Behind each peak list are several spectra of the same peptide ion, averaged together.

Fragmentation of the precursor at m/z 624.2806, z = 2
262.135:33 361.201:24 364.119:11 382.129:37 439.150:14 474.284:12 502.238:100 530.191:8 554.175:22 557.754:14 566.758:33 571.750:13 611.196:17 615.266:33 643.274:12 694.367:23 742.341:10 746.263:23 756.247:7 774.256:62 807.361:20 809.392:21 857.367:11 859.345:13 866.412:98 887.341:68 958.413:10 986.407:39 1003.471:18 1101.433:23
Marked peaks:
m/z 262.135: y2
m/z 361.201: y3
m/z 474.284: y4
m/z 694.367: y6
m/z 809.392: y7
m/z 866.412: y8
m/z 1003.471: y9
m/z 502.238: y9²⁺
m/z 566.758: y10²⁺
m/z 382.129: b3
m/z 439.150: b4
m/z 554.175: b5
m/z 611.196: b6
m/z 774.256: b7
m/z 887.341: b8
m/z 986.407: b9
m/z 1101.433: b10
m/z 557.754: y10-H2O²⁺
m/z 364.119: b3-H2O
m/z 756.247: b7-H2O
m/z 746.263: a7
m/z 859.345: a8
m/z 958.413: a9
m/z 615.266: prec-H2O²⁺
Shortlist:
- DEHGDGYLVDK - 99%
Modifications: none
Matched intensity: 91%
Backbone bonds with an ion: 10 of 10
Order not shown by the fragments: none

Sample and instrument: Organism(s): Zea mays. MS/MS fragmentation: CID.